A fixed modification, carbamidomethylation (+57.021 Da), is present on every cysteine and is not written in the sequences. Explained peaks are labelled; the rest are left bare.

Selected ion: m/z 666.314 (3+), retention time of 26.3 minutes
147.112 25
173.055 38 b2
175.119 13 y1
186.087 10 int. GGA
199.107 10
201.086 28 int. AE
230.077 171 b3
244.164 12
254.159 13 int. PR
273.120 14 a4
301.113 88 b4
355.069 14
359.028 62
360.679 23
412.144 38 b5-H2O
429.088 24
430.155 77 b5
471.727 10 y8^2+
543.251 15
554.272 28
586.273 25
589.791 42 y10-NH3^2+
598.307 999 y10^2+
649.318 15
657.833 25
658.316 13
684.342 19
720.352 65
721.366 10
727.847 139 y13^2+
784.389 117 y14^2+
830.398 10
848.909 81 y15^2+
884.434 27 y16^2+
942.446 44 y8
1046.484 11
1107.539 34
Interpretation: DGGAEISGDPRPSHQFNGR
Assignment confidence: confident, 99%
Molecular formula: C82H125N29O30; Calculated monoisotopic mass: 1995.9147 Da; Share of listed intensity explained: 82%; Backbone bonds with an ion: 8 of 18; Organism: Nasonia vitripennis; Measured neutral mass: 1995.920 Da

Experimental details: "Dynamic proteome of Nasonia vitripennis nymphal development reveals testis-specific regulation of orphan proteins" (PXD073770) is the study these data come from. Sample source (organism): Nasonia vitripennis. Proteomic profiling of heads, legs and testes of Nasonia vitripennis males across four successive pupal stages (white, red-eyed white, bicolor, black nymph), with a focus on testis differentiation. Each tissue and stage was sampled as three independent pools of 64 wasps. enzyme=trypsin. Data acquired on Q Exactive HF.